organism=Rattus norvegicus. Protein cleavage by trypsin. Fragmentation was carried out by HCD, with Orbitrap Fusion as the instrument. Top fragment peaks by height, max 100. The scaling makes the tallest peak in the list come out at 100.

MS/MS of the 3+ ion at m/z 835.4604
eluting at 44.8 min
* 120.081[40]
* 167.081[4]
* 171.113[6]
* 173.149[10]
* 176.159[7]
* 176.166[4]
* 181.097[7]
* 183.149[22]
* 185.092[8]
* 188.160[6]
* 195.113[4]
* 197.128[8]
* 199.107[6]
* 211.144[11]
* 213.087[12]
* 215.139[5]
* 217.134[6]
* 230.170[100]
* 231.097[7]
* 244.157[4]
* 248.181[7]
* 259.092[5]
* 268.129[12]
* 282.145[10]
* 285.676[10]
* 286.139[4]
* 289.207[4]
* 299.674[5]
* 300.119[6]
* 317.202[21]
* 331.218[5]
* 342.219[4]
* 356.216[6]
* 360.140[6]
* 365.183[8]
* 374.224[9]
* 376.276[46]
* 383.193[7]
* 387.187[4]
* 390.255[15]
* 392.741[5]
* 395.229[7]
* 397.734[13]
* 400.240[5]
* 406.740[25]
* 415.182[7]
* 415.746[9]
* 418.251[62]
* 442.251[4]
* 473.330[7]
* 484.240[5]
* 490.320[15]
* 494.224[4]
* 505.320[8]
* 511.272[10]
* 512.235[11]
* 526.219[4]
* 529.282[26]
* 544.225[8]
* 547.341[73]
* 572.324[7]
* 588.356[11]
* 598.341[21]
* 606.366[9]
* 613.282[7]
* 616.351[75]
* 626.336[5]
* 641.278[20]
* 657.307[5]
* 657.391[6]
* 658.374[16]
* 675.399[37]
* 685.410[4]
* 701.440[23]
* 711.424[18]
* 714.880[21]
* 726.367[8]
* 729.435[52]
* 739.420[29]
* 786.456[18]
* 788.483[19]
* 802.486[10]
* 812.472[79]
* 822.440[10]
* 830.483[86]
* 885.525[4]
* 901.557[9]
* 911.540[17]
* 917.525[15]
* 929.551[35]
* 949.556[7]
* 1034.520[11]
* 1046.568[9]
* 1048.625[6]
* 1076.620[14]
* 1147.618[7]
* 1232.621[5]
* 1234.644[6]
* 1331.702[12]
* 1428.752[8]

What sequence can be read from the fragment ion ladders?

In neutral form, the 3+ precursor at m/z 835.4604 has a mass of 2503.359 Da.

The y ladder begins at 19.018 (water plus a proton) and is read from the C-terminus:
y1 376.276: +357.258 = K(+229.16)
y2 490.320: +114.044 = N
y3 547.341: +57.021 = G
y4 675.399: +128.058 = Q
y5 788.483: +113.084 = L/I
y6 917.525: +129.042 = E
y7 1046.568: +129.043 = E
y8 1147.618: +101.050 = T
y9 1234.644: +87.026 = S
y10 1331.702: +97.058 = P
y11 1428.752: +97.050 = P
Gap from the last y ion to MH+: 1075.61 = residues not identified by this step

With a proton (1.007) as the starting point, the b ladder from the N-terminus reads:
b1 317.202: +316.195 = S with the terminal +229.16
b2 418.251: +101.049 = T
b4 616.351: +198.100 = a gap that fits P + T (order open)
b5 729.435: +113.084 = L/I
b6 830.483: +101.048 = T
b7 929.551: +99.068 = V
b8 1076.620: +147.069 = F

Together the steps give [TMT6plex]-ST<198.100>LTVFPPSTEELQGNK[TMT6plex], with each open stretch written as its mass. Each L may be isoleucine.

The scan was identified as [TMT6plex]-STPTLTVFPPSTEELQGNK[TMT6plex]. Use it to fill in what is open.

198.100: PT, 198.100 by calculation
The whole peptide comes to 2503.358 Da, against 2503.359 measured.

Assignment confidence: 99%
Fragment ions: 376.28 (y1); 490.32 (y2); 547.34 (y3); 675.40 (y4); 788.48 (y5); 917.53 (y6); 1046.57 (y7); 1147.62 (y8); 1234.64 (y9); 1331.70 (y10); 1428.75 (y11); 714.88 (y11++); 317.20 (b1); 418.25 (b2); 616.35 (b4); 729.44 (b5); 830.48 (b6); 929.55 (b7); 1076.62 (b8); 657.39 (y4-H2O); 658.37 (y4-NH3); 400.24 (b2-H2O); 598.34 (b4-H2O); 711.42 (b5-H2O); 812.47 (b6-H2O); 911.54 (b7-H2O); 289.21 (a1); 390.26 (a2); 588.36 (a4); 701.44 (a5); 802.49 (a6); 901.56 (a7); 1048.63 (a8); 167.08 (int(PS-H2O)); 171.11 (int(TP-CO)); 181.10 (int(TP-H2O)); 185.09 (int(PS)); 195.11 (int(PP)); 197.13 (int(TL-H2O)); 199.11 (int(TP)); 213.09 (int(TE-H2O)); 215.14 (int(TL)); 231.10 (int(TE)); 259.09 (int(EE)); 268.13 (int(PST-H2O)); 282.15 (int(PPS)); 286.14 (int(PST)); 360.14 (int(TEE)); 383.19 (int(PPST)); 415.18 (int(PSTE)); 512.24 (int(PPSTE)); 544.23 (int(PSTEE)); 641.28 (int(PPSTEE)); 657.31 (int(PSTEEL)); 120.08 (immonium F); 230.17 (intact tag)